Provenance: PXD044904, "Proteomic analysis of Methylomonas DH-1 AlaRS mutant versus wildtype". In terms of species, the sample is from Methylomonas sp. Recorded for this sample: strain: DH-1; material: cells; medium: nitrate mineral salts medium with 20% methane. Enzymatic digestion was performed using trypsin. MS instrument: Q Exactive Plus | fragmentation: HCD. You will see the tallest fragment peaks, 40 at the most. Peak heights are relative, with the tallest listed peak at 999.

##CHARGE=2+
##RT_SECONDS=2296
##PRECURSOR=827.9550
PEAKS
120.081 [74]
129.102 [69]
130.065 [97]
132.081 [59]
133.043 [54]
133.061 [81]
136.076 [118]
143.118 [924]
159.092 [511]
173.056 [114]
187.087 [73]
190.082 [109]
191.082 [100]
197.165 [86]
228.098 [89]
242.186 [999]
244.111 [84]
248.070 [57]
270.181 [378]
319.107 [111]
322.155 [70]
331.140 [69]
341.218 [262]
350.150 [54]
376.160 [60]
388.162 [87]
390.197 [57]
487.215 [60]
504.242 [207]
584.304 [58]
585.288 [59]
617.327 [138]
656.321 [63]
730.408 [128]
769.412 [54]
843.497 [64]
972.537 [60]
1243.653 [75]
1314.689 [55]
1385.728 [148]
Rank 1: [Carbamidomethyl]-LVAAGDVEILINNEK
Conf.: 70%
Alternative assignments: anything else [30%]
Observed mass: 1653.895 Da
Ion assignments: 129.102 y1-18, 143.118 a1, 173.056 GD internal, 242.186 a2, 270.181 b2, 341.218 b3, 390.197 y3, 487.215 y4-17, 504.242 y4, 584.304 b6, 617.327 y5, 730.408 y6, 843.497 y7, 972.537 y8, 1243.653 y11, 1314.689 y12, 1385.728 y13